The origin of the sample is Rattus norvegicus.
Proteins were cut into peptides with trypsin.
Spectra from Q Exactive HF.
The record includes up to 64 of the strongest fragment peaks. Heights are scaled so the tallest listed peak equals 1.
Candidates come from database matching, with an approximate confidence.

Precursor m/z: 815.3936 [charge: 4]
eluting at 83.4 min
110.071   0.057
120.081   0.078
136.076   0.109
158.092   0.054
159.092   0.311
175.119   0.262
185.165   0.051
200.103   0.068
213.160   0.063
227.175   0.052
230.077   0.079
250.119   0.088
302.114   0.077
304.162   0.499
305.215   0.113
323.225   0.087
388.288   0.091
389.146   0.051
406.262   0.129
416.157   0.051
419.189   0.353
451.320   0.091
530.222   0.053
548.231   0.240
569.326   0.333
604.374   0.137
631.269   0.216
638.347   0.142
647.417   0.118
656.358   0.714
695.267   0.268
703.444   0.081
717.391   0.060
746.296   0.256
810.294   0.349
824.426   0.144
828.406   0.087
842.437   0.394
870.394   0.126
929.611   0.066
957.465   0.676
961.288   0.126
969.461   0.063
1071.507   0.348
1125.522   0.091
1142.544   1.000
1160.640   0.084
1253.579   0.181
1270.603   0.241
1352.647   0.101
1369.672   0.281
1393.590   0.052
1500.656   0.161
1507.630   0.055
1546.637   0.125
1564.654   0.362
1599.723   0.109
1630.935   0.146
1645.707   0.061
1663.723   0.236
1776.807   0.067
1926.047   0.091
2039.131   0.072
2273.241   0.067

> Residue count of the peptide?
22 amino acid residues.

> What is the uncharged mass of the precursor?
Mass (neutral) 3257.545 Da, computed as (m/z − 1.00728) × 4.

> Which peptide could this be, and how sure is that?
[+304.2071]-TYSWDNAQVLLVGNK[+304.2071]C[+47.9847]DM[+15.9949]EDER, 0.90

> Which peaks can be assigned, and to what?
136.08 [immonium Y] | 158.09 [y1-NH3+] | 159.09 [immonium W] | 175.12 [y1+] | 185.17 [int(VL-CO)] | 200.10 [int(AQ)] | 213.16 [int(VL)] | 227.18 [int(LL)] | 230.08 [int(DN)] | 302.11 [int(WD)] | 304.16 [y2+] | 305.22 [cleaved tag] | 389.15 [int(SWD)] | 406.26 [b1+] | 416.16 [int(WDN)] | 419.19 [y3+] | 530.22 [y4-H2O+] | 548.23 [y4+] | 569.33 [b2+] | 604.37 [int(GNK[+304.2071])] | 631.27 [y5-CH4SO+] | 638.35 [b3-H2O+] | 656.36 [b3+] | 695.27 [y5+] | 703.44 [int(VGNK[+304.2071])] | 746.30 [y6-CH4SO+] | 810.29 [y6+] | 824.43 [b4-H2O+] | 842.44 [b4+] | 957.47 [b5+] | 961.29 [y7+] | 1071.51 [b6+] | 1125.52 [b7-NH3+] | 1142.54 [b7+] | 1253.58 [b8-NH3+] | 1270.60 [b8+] | 1352.65 [b9-NH3+] | 1369.67 [b9+] | 1393.59 [y8+] | 1500.66 [y10-CH4SO+] | 1507.63 [y9+] | 1546.64 [y10-H2O+] | 1564.65 [y10+] | 1599.72 [y11-CH4SO+] | 1645.71 [y11-H2O+] | 1663.72 [y11+] | 1776.81 [y12+]

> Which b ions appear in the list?
b1, b2, b3, b4, b5, b6, b7, b8 and b9.

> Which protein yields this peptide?
Ras-related protein Rab-3A (Rab3a, P63012), residues 122 to 143.